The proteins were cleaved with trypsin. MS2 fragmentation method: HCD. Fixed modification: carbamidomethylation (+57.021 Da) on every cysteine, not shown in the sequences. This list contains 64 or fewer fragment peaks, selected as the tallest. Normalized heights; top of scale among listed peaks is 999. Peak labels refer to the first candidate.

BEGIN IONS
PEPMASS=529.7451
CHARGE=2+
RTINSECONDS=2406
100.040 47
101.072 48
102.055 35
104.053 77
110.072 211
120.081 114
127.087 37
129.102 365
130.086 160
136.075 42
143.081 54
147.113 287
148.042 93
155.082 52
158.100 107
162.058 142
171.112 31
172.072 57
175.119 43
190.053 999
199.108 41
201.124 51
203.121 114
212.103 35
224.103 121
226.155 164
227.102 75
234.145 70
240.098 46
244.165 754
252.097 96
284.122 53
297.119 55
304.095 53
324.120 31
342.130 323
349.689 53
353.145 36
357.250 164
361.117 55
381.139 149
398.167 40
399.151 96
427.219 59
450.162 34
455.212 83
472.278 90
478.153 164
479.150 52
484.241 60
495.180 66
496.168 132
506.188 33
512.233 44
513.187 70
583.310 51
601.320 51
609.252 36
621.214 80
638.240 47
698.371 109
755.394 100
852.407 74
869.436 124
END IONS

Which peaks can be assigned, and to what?
147.11 is y1 +K, 244.17 is y2 +P, 357.25 is y3 +L, 472.28 is y4 +D, 601.32 is y5 +E, 698.37 is y6 +P, 349.69 is y6^2+, 755.39 is y7 +G, 869.44 is y8 +N, 190.05 is b1 +(+42.01)-M(+15.99), 304.10 is b2 +N, 361.12 is b3 +G, 129.10 is y1-H2O, 130.09 is y1-NH3, 226.16 is y2-H2O, 583.31 is y5-H2O, 852.41 is y8-NH3, 240.10 is b2-CH4SO, 297.12 is b3-CH4SO, 638.24 is b6-CH4SO, 162.06 is a1, 127.09 is GP-CO internal, 155.08 is GP internal, 172.07 is NG internal, 199.11 is PE-CO internal, 227.10 is PE internal, 284.12 is GPE internal, 324.12 is PED-H2O internal, 342.13 is PED internal, 398.17 is NGPE internal, 399.15 is GPED internal, 455.21 is PEDL internal, 102.06 is imm E, 104.05 is imm M

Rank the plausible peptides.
{"(+42.01)-M(+15.99)NGPEDLPK": "99%"}

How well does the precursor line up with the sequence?
The theoretical m/z is 529.7448, which gives an error of +0.6 ppm.